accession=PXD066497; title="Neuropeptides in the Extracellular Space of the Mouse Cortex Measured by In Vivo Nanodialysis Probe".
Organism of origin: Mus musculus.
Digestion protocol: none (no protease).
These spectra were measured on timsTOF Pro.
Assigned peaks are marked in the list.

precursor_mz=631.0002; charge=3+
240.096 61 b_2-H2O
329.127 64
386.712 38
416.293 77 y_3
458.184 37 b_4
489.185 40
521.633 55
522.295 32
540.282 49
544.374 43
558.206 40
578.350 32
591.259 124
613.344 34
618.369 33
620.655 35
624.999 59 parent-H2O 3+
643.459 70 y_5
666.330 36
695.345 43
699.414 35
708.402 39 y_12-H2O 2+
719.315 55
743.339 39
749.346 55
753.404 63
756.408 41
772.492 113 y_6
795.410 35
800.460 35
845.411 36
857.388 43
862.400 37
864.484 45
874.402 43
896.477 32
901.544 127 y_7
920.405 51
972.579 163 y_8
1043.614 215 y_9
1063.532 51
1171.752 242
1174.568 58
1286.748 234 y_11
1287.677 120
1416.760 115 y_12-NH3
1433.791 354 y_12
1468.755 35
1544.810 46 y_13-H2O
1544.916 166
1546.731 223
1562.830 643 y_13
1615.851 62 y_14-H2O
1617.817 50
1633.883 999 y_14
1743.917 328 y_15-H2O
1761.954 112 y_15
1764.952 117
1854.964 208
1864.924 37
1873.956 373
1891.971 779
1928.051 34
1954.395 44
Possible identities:
#1 (+42.01)-SQAEFDKAAEEVKRLK, confident
PTMs: acetylation on the N-terminus; Calculated monoisotopic mass: 1889.9847 Da; Error: -3.1 ppm; Share of listed intensity explained: 50%; Bonds covered: 11 of 15; Protein: Acyl-CoA-binding protein (Dbi, P31786); Residues: 2-17; Taxon: Mus musculus; Order not shown by the fragments: D6-K7, V12-K13, R14-K16